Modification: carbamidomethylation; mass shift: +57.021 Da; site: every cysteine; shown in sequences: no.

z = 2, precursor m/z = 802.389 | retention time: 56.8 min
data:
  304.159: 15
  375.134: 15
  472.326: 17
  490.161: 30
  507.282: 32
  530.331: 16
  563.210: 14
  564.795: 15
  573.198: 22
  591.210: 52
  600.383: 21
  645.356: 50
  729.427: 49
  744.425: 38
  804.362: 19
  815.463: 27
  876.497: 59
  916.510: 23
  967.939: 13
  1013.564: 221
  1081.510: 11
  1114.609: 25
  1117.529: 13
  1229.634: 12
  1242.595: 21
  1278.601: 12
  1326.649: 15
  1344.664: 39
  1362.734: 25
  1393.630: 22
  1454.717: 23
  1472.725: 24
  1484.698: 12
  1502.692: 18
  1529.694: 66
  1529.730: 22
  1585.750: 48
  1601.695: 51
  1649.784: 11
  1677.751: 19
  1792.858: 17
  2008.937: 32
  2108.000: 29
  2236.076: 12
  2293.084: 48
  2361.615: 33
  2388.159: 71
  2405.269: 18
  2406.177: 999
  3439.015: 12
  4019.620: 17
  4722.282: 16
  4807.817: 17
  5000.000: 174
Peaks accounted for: 304.16 (y2), 530.33 (y4), 645.36 (y5), 744.43 (y6), 815.46 (y7), 916.51 (y8), 1013.56 (y9), 507.28 (y9²⁺), 1114.61 (y10), 1229.63 (y11), 1344.66 (y12), 1472.73 (y13), 375.13 (b3), 490.16 (b4), 591.21 (b5), 1326.65 (y12-H2O), 1454.72 (y13-H2O), 573.20 (b5-H2O), 563.21 (a5)
Top hit: MQDDTPTAVDLIER
Chance of being right: 0.99
PTMs: none | Molecular formula: C66H110N18O26S | Share of listed intensity explained: 25% | Order not shown by the fragments: E13-R14
Probably mixed in: LGQVTDRTEYDDHFEQLLAR, 3+, precursor 802.73. Ions: 472.33 (y4), 600.38 (y5), 729.43 (y6), 876.50 (y7), 1278.60 (b11), 1393.63 (b12), 1677.75 (b14), 1792.86 (y14), 2008.94 (y16), 2108.00 (y17), 2236.08 (y18), 2293.08 (y19)

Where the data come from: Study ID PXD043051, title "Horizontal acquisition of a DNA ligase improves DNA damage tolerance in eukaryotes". Sampled organism(s): Adineta vaga. Experimental condition: material: whole animal soluble protein extract. For digestion, trypsin was used. Run on timsTOF Pro.